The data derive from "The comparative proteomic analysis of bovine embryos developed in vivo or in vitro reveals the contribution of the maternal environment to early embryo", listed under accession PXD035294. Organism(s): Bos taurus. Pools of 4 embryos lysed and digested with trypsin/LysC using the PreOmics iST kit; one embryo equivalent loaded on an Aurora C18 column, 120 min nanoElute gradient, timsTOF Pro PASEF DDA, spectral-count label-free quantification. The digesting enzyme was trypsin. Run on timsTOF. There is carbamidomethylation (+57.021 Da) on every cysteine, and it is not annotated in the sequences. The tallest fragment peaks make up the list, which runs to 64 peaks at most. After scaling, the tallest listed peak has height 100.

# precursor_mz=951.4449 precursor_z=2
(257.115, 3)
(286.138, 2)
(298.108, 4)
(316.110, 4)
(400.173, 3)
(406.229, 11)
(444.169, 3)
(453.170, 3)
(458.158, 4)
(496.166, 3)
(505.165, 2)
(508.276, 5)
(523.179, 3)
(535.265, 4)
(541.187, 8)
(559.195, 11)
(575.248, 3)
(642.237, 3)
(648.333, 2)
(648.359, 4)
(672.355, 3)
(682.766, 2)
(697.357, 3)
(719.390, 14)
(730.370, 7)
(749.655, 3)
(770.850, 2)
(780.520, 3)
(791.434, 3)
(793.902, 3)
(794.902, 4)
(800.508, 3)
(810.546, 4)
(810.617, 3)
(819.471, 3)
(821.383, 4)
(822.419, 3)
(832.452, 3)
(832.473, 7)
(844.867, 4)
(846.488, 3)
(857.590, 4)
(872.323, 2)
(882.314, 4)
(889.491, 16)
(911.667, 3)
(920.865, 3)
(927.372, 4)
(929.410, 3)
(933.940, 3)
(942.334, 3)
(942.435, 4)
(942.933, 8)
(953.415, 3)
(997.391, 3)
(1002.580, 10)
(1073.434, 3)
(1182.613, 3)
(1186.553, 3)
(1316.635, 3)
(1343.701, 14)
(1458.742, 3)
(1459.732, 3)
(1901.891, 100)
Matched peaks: y4+ 406.229, y5+ +E 535.265, y6+ +L 648.359, y7+ +A 719.390, y8+ +I 832.473, y9+ +G 889.491, y10+ +I 1002.580, y13+ +PDE 1343.701, y13++ 672.355, y14+ +D 1458.742, y15++ +Q 793.902, y16++ +G 822.419, b3+ +EEG 316.110, b4+ +Q 444.169, b5+ +D 559.195, b3-H2O+ 298.108, b5-H2O+ 541.187, b8-H2O+ 882.314, precursor-H2O++ 942.435, precursor-NH3++ 942.933, precursor+ 1901.891
Plausible peptides:
#1 EEGQDPDEIGIALEATSK (99%)
Mods: none
Calculated monoisotopic mass: 1900.8902 Da
Intensity explained: 65%
Bond coverage: 11 of 17
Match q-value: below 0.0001
Measured neutral mass: 1900.875 Da
Stretches of unproven order: P6-E8, A15-K18